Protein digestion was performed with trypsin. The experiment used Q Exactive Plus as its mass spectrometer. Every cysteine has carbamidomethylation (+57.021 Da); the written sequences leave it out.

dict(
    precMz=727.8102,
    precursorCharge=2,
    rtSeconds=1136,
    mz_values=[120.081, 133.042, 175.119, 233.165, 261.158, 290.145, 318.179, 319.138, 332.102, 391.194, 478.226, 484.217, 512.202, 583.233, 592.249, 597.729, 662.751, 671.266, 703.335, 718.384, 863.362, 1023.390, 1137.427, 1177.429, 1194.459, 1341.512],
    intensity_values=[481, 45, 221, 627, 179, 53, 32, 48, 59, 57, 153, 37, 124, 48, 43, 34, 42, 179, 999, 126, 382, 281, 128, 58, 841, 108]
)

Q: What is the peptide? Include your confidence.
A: IFGNCCPQSTDR
Certainty: 0.99
Close rivals: n/a

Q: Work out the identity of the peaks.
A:
| m/z | ion |
|---|---|
| 703.335 | y6 |
| 1194.459 | y10 |
| 233.165 | a2 |
| 120.081 | Imm-F |
| 863.362 | y7 |
| 1023.390 | y8 |
| 175.119 | y1 |
| 261.158 | b2 |
| 671.266 | y11 2+ |
| 478.226 | y4 |
| 1137.427 | y9 |
| 512.202 | y8 2+ |
| 1341.512 | y11 |
| 332.102 | int. GNC |
| 1177.429 | y10-NH3 |
| 391.194 | y3 |
| 290.145 | y2 |
| 319.138 | int. FGN |
| 133.042 | Imm-C(cam) |
| 592.249 | b5 |
| 662.751 | y11-NH3 2+ |
| 597.729 | y10 2+ |
| 318.179 | b3 |